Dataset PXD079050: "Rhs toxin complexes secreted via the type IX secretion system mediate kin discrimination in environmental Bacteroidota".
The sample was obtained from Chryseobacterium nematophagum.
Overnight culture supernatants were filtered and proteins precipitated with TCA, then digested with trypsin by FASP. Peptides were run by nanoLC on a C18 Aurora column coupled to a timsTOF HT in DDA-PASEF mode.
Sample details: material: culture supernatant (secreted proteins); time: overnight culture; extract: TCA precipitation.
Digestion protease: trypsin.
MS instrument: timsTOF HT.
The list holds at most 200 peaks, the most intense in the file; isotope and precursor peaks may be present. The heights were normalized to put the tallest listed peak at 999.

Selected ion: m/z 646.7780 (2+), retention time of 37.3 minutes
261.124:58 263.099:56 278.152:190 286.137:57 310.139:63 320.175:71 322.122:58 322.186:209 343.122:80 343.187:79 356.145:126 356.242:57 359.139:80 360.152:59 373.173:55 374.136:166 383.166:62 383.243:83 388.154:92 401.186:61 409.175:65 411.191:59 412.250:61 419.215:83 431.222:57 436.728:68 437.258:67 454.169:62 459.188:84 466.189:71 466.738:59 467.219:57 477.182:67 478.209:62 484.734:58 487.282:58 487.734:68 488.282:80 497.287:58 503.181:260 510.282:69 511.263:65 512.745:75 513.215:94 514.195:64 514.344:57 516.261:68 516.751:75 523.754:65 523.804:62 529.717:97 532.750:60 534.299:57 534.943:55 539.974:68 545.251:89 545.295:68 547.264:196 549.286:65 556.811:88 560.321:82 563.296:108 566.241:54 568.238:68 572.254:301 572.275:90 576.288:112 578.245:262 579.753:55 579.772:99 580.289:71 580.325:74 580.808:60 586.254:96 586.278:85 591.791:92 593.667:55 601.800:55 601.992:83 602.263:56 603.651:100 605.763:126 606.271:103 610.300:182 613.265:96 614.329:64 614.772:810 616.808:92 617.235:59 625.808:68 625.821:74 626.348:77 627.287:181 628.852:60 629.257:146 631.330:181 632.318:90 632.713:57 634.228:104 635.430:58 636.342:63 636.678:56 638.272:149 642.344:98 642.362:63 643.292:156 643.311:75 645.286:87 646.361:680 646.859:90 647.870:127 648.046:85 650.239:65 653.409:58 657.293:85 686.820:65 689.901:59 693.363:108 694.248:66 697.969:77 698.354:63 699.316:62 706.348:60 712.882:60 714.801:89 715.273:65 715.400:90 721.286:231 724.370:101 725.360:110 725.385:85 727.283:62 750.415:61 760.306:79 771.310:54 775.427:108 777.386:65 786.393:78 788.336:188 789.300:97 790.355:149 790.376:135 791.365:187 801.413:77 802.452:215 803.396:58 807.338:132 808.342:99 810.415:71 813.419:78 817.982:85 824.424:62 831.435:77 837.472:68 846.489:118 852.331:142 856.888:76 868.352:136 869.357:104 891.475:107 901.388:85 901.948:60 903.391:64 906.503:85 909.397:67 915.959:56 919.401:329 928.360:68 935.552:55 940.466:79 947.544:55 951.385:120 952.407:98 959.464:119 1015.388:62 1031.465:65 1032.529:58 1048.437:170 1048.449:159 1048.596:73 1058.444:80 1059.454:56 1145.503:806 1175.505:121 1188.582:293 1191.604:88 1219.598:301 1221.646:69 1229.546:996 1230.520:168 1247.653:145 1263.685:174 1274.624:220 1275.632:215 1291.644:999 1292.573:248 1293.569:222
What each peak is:
ion	m/z
y2-NH3	261.124
y2	278.152
b3-CH4SO	310.139
b3	374.136
b4	503.181
y4	572.254
p-CH4SO 2+	614.772
y5	643.292
b5	650.239
b6	721.286
y6	790.355
b7	852.331
y7-H2O	901.388
y7	919.401
b8-CH4SO	951.385
b8	1015.388
y8	1048.449
y9	1145.503
Peptide candidates:
1. M(+15.99)PEEFAMYMK: very strong
Modifications: oxidation on M1
Calculated mass: 1291.5287 Da
Cleavages seen: 8 of 9
Measured neutral mass: 1291.541 Da